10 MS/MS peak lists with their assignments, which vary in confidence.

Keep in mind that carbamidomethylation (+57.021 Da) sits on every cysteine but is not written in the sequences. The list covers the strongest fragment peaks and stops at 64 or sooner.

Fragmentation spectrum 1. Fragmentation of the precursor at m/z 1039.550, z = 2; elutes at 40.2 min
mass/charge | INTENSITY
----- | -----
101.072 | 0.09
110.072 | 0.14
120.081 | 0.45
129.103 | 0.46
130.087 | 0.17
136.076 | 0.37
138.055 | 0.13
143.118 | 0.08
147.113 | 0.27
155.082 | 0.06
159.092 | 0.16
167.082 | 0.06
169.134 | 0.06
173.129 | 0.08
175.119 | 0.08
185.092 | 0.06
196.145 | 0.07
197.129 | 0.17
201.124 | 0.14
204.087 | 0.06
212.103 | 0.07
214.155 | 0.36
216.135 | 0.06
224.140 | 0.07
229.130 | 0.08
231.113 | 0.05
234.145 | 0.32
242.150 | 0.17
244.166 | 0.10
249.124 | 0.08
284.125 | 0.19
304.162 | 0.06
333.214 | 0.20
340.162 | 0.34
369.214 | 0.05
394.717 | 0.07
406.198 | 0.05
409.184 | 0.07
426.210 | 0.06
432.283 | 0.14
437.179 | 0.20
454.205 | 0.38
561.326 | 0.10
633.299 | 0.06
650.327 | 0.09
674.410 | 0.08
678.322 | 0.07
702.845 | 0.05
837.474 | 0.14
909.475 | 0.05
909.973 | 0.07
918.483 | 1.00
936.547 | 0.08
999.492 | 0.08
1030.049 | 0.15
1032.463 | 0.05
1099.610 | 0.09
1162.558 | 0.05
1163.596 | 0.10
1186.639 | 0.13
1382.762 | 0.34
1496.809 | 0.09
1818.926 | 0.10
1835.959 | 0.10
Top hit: QLPGGQNPVSYVYLEVVSK as its M+1 isotope, 0.90
PTMs: none
Chemical formula: C95H149N23O29
Monoisotopic mass: 2076.0892 Da
Explained intensity: 68%
Source protein: Complement C5 (C5, P01031)
Position in protein: 91-109
What each peak is: 147.113 [y1], 234.145 [y2], 333.214 [y3], 432.283 [y4], 561.326 [y5], 674.410 [y6], 837.474 [y7], 936.547 [y8], 1099.610 [y9], 1186.639 [y10], 1382.762 [y12], 1496.809 [y13], 1835.959 [y17], 918.483 [y17^2], 242.150 [b2], 129.103 [y1-H2O], 130.087 [y1-NH3], 216.135 [y2-H2O], 1818.926 [y17-NH3], 909.475 [y17-H2O^2], 909.973 [y17-NH3^2], 224.140 [b2-H2O], 678.322 [b7-NH3], 101.072 [a1], 214.155 [a2], 1030.049 [prec-H2O^2], 155.082 [int(PG)], 169.134 [int(PV-CO)], 197.129 [int(PV)], 212.103 [int(NP)], 340.162 [int(QNP)], 406.198 [int(YLE)], 454.205 [int(PGGQN)], 136.076 [immonium Y]

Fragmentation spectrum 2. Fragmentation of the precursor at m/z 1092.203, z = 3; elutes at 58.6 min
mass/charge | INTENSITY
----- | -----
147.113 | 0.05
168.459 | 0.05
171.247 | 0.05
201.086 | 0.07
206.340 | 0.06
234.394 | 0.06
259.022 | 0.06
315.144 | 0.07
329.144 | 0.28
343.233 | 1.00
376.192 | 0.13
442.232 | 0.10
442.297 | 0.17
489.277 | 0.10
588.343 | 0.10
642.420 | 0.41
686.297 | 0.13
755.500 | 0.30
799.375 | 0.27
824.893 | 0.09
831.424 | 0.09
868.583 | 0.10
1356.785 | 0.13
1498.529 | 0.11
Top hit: AEQIEDINNTGTESASEEGDDSLLITVVPVK as its M+1 isotope, 0.90
PTMs: none
Chemical formula: C137H225N35O57
Monoisotopic mass: 3272.5784 Da
Explained intensity: 73%
Source protein: Nexilin (NEXN, Q0ZGT2)
Position in protein: 147-177
What each peak is: 147.113 [y1], 343.233 [y3], 442.297 [y4], 642.420 [y6], 755.500 [y7], 868.583 [y8], 201.086 [b2], 329.144 [b3], 442.232 [b4], 686.297 [b6], 799.375 [b7]

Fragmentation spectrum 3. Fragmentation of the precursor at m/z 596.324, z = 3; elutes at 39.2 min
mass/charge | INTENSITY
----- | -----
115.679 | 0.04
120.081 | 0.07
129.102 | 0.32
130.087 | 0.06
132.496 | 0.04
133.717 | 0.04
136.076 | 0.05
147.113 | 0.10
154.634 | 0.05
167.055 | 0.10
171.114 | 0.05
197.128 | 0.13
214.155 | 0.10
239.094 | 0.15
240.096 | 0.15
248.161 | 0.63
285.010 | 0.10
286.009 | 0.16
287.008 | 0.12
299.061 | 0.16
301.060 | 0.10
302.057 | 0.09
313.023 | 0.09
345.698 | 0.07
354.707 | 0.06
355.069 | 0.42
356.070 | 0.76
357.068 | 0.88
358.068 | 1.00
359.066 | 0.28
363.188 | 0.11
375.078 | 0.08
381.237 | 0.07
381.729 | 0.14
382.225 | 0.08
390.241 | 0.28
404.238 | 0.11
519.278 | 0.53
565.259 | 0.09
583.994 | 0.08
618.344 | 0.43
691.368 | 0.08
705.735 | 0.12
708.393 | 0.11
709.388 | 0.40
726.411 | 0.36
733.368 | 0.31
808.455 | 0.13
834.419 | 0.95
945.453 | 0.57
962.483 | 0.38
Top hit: QIKINEVQTDVGVDTK, 0.99
PTMs: none
Chemical formula: C76H131N21O28
Monoisotopic mass: 1785.9472 Da
Explained intensity: 47%
Source protein: Twinfilin-1 (TWF1, Q12792)
Position in protein: 156-171
What each peak is: 147.113 [y1], 248.161 [y2], 363.188 [y3], 519.278 [y5], 618.344 [y6], 733.368 [y7], 834.419 [y8], 962.483 [y9], 726.411 [b6], 129.102 [y1-H2O], 130.087 [y1-NH3], 945.453 [y9-NH3], 709.388 [b6-NH3], 354.707 [b6-H2O^2], 808.455 [b7-NH3], 404.238 [b7-H2O^2], 214.155 [a2]

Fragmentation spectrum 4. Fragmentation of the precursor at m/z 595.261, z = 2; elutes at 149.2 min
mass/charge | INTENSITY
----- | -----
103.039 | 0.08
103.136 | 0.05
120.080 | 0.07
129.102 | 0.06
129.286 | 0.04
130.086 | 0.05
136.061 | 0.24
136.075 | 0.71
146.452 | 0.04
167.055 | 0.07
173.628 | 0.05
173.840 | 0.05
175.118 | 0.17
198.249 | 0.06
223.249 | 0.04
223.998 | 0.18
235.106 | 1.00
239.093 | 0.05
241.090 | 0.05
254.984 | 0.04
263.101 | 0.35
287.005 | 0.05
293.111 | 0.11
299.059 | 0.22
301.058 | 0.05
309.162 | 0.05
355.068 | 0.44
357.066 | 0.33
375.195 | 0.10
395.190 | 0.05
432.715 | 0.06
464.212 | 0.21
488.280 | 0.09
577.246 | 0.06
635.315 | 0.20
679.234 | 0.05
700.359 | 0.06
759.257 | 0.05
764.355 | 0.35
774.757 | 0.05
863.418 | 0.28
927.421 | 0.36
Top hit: DFYEM[Oxidation]LAER, 0.99
PTMs: oxidation on M5
Chemical formula: C52H76N12O18S
Monoisotopic mass: 1188.5121 Da
Explained intensity: 61%
Source protein: Msx2-interacting protein (SPEN, Q96T58)
Position in protein: 608-616
What each peak is: 175.118 [y1], 375.195 [y3], 488.280 [y4], 635.315 [y5], 764.355 [y6], 927.421 [y7], 464.212 [y7^2], 263.101 [b2], 700.359 [y6-CH4SO], 863.418 [y7-CH4SO], 235.106 [a2], 293.111 [int(YE)], 120.080 [immonium F], 136.075 [immonium Y]

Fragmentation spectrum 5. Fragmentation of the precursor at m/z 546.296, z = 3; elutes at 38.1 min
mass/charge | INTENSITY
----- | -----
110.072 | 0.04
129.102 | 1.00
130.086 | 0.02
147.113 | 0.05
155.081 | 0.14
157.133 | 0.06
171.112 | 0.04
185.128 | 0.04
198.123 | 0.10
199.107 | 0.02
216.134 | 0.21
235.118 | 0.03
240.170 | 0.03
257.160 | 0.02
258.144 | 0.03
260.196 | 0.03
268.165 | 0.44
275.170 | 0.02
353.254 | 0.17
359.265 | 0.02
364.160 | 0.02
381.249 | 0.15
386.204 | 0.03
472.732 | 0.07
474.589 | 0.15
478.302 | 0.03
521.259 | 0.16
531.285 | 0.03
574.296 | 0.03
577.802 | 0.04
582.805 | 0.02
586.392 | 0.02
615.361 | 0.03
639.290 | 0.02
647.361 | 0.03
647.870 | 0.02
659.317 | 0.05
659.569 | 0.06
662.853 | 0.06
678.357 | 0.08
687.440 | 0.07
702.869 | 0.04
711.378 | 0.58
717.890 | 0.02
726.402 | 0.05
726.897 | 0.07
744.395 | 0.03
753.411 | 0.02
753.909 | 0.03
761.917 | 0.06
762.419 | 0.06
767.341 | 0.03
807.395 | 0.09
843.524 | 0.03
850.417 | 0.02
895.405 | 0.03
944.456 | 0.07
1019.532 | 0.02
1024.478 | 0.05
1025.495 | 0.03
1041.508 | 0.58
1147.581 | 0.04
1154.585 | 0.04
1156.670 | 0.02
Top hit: SKPGLLPHEFQQQK, 0.99
PTMs: none
Chemical formula: C74H117N21O21
Monoisotopic mass: 1635.8733 Da
Explained intensity: 79%
Source protein: PHD finger protein 19 (PHF19, Q5T6S3)
Position in protein: 374-387
What each peak is: 147.113 [y1], 275.170 [y2], 531.285 [y4], 678.357 [y5], 807.395 [y6], 944.456 [y7], 472.732 [y7^2], 1041.508 [y8], 521.259 [y8^2], 1154.585 [y9], 577.802 [y9^2], 662.853 [y11^2], 711.378 [y12^2], 474.589 [y12^3], 216.134 [b2], 129.102 [y1-H2O], 130.086 [y1-NH3], 257.160 [y2-H2O], 258.144 [y2-NH3], 386.204 [y3-NH3], 1024.478 [y8-NH3], 702.869 [y12-NH3^2], 198.123 [b2-H2O], 199.107 [b2-NH3], 155.081 [int(PG)], 171.112 [int(GL)], 235.118 [int(PH)], 268.165 [int(PGL)], 364.160 [int(PHE)], 381.249 [int(PGLL)], 478.302 [int(PGLLP)], 615.361 [int(PGLLPH)], 639.290 [int(PHEFQ)], 767.341 [int(PHEFQQ)], 110.072 [immonium H]

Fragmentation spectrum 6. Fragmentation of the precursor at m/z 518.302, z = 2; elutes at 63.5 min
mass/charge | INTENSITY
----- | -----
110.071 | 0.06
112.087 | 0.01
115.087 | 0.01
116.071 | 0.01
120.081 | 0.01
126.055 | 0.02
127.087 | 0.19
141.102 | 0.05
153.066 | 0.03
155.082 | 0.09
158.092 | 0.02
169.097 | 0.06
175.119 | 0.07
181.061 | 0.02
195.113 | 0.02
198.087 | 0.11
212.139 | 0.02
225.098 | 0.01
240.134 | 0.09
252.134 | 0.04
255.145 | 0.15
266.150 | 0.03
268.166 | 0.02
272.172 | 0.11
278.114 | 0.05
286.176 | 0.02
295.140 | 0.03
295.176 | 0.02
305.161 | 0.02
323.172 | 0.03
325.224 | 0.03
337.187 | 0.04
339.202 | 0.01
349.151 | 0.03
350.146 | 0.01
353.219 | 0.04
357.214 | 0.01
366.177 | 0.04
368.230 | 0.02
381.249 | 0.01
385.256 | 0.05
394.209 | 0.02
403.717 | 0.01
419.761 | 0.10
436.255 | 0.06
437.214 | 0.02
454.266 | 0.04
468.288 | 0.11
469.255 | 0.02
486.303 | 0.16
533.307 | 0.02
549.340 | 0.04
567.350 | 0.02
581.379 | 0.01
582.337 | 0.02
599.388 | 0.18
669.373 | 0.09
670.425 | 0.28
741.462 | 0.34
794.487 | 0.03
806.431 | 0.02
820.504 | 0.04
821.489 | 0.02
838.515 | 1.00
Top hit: [Carbamyl]-GPPAALTLPR, 0.99
PTMs: carbamylation on the N-terminus
Chemical formula: C46H78N14O13
Monoisotopic mass: 1034.5873 Da
Explained intensity: 76%
Source protein: Interleukin-27 subunit beta (EBI3, Q14213)
Position in protein: 23-32
What each peak is: 175.119 [y1], 272.172 [y2], 385.256 [y3], 486.303 [y4], 599.388 [y5], 670.425 [y6], 741.462 [y7], 838.515 [y8], 419.761 [y8^2], 468.288 [y9^2], 198.087 [b2], 295.140 [b3], 366.177 [b4], 437.214 [b5], 158.092 [y1-NH3], 255.145 [y2-NH3], 368.230 [y3-NH3], 581.379 [y5-H2O], 820.504 [y8-H2O], 821.489 [y8-NH3], 141.102 [int(PA-CO)], 169.097 [int(PA)], 195.113 [int(PP)], 240.134 [int(PAA)], 266.150 [int(PPA)], 268.166 [int(ALT-H2O)], 286.176 [int(ALT)], 337.187 [int(PPAA)], 353.219 [int(PAAL)], 357.214 [int(AALT)], 454.266 [int(PAALT)], 567.350 [int(PAALTL)], 112.087 [immonium R-NH3]

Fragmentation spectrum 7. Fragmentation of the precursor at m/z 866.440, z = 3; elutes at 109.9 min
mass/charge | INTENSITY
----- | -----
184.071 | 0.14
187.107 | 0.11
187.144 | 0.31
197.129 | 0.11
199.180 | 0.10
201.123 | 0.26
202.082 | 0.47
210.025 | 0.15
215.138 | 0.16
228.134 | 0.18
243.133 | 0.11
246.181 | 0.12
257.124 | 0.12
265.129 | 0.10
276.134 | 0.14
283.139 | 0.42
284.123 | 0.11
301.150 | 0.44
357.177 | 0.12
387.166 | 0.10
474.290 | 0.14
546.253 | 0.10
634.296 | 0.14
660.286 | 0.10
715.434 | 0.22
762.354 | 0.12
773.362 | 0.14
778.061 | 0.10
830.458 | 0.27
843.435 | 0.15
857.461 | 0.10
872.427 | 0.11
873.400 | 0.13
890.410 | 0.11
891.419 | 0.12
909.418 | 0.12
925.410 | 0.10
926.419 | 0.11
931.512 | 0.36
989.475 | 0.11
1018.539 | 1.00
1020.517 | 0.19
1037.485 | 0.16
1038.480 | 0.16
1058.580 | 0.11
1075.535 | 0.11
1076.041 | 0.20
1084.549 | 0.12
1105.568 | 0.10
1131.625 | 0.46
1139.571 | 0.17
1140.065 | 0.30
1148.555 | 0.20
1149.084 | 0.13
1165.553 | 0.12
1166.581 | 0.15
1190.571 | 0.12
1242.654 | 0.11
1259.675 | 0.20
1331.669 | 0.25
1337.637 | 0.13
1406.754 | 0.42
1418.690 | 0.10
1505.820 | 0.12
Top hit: NSVQQFYSHVFQISTDLQDLVK as its M+1 isotope, 0.90
PTMs: none
Chemical formula: C117H178N30O37
Monoisotopic mass: 2595.2969 Da
Explained intensity: 64%
Source protein: EMILIN-2 (EMILIN2, Q9BXX0)
Position in protein: 760-781
What each peak is: 246.181 [y2], 474.290 [y4], 715.434 [y6], 830.458 [y7], 931.512 [y8], 1018.539 [y9], 1131.625 [y10], 1259.675 [y11], 1406.754 [y12], 1505.820 [y13], 1020.517 [y17^2], 1084.549 [y18^2], 202.082 [b2], 301.150 [b3], 546.253 [b9^2], 1190.571 [b10], 1337.637 [b11], 1242.654 [y11-NH3], 1075.535 [y18-H2O^2], 1076.041 [y18-NH3^2], 1139.571 [y19-H2O^2], 1140.065 [y19-NH3^2], 184.071 [b2-H2O], 283.139 [b3-H2O], 284.123 [b3-NH3], 989.475 [b17-NH3^2], 187.107 [int(SV)], 201.123 [int(IS)], 228.134 [int(VQ)], 257.124 [int(QQ)], 276.134 [int(QF)], 357.177 [int(DLQ)]

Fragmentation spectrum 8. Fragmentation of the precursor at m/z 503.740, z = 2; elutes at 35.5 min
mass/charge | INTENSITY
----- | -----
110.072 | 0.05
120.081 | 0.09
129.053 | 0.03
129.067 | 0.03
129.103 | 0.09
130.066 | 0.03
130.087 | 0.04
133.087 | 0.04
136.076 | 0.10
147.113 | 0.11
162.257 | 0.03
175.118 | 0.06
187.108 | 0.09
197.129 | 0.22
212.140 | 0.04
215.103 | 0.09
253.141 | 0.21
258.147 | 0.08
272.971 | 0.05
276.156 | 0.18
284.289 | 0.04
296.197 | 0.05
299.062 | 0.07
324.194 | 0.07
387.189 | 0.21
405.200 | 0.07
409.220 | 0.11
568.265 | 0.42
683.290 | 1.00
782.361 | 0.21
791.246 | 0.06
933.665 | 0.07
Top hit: [Gln->pyro-Glu]-QLVDYEEK, 0.99
PTMs: cyclisation to pyroglutamate on the N-terminus
Chemical formula: C45H67N9O17
Monoisotopic mass: 1005.4655 Da
Explained intensity: 75%
Source protein: Vacuolar protein sorting-associated protein 53 homolog (VPS53, Q5VIR6)
Position in protein: 294-301
What each peak is: 147.113 [y1], 276.156 [y2], 405.200 [y3], 568.265 [y4], 683.290 [y5], 782.361 [y6], 324.194 [b3], 129.103 [y1-H2O], 130.087 [y1-NH3], 258.147 [y2-H2O], 387.189 [y3-H2O], 197.129 [a2], 296.197 [a3], 187.108 [int(VD-CO)], 215.103 [int(VD)], 136.076 [immonium Y]

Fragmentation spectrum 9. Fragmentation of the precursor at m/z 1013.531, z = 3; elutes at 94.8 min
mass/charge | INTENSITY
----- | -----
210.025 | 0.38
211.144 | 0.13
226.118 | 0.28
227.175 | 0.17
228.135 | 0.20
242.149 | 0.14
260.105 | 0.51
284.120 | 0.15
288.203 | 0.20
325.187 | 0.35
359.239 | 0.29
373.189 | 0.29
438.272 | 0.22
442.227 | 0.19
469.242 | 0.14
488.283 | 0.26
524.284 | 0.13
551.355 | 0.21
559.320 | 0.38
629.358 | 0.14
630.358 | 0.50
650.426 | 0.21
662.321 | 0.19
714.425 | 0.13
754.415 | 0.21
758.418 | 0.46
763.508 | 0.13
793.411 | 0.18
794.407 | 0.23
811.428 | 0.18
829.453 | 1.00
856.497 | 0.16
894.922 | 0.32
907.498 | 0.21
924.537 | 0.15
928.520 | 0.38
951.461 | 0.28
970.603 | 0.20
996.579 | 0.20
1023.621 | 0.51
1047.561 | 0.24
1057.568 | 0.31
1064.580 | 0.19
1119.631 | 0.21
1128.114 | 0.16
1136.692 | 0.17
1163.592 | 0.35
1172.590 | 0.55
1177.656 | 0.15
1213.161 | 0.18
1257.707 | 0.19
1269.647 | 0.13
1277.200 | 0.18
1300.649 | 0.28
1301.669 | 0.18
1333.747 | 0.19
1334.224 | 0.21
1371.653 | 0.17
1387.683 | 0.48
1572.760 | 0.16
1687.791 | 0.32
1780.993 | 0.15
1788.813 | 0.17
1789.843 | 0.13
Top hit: INTGTPQVLLVLTDGQSQDEVAQAAEALR as its M+1 isotope, 0.90
PTMs: none
Chemical formula: C129H217N37O47
Monoisotopic mass: 3036.5728 Da
Explained intensity: 53%
Source protein: Collagen alpha-6(VI) chain (COL6A6, A6NMZ7)
Position in protein: 1098-1126
What each peak is: 288.203 [y2], 359.239 [y3], 488.283 [y4], 559.320 [y5], 630.358 [y6], 758.418 [y7], 829.453 [y8], 928.520 [y9], 1057.568 [y10], 1172.590 [y11], 1300.649 [y12], 1387.683 [y13], 1572.760 [y15], 1687.791 [y16], 894.922 [y17^2], 951.461 [y18^2], 228.135 [b2], 811.428 [b8], 469.242 [b5-H2O], 794.407 [b8-NH3], 1119.631 [b11-NH3], 226.118 [int(PQ)], 227.175 [int(LL)], 325.187 [int(PQV)], 438.272 [int(PQVL)], 551.355 [int(PQVLL)], 650.426 [int(PQVLLV)]

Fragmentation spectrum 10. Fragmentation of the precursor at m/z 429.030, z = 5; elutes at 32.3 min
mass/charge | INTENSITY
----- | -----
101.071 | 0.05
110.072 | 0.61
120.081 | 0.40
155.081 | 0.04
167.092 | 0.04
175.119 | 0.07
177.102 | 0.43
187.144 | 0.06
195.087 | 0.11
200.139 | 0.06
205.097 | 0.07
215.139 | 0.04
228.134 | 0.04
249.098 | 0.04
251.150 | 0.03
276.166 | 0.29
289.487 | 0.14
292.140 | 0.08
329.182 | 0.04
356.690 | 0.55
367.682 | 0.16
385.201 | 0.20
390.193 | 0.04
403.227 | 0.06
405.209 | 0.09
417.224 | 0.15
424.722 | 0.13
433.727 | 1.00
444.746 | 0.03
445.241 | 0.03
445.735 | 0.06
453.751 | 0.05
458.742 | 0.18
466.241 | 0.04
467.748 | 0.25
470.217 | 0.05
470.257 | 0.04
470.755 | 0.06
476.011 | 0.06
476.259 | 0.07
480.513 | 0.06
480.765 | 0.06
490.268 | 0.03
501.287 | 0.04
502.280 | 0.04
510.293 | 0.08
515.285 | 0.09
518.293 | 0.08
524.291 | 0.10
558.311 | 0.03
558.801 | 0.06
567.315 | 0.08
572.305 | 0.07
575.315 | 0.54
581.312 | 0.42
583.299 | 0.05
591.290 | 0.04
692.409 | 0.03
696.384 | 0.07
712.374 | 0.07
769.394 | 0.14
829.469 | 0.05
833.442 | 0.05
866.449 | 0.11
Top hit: GFQHLLHTLN[Deamidated]LPGHGLETR, 0.70; or GFQHLLHTLNLPGHGLETR as its M+1 isotope, 0.30
Source protein: Kallistatin (SERPINA4, P29622)
Position in protein: 120-138
What each peak is, taking the likeliest candidate: 175.119 [y1], 276.166 [y2], 405.209 [y3], 518.293 [y4], 575.315 [y5], 712.374 [y6], 356.690 [y6^2], 769.394 [y7], 385.201 [y7^2], 866.449 [y8], 433.727 [y8^2], 289.487 [y8^3], 490.268 [y9^2], 205.097 [b2], 470.217 [b4], 583.299 [b5], 696.384 [b6], 833.442 [b7], 417.224 [b7^2], 467.748 [b8^2], 524.291 [b9^2], 424.722 [y8-H2O^2], 458.742 [b8-H2O^2], 515.285 [b9-H2O^2], 177.102 [a2], 155.081 [int(PG)], 167.092 [int(GH-CO)], 187.144 [int(TL-CO)], 195.087 [int(GH)], 215.139 [int(TL)], 251.150 [int(HL)], 292.140 [int(PGH)], 591.290 [int(PGHGLE)], 101.071 [immonium Q], 110.072 [immonium H], 120.081 [immonium F]

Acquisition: The sample was obtained from Homo sapiens. The proteins were cleaved with trypsin. The experiment used HCD for fragmentation.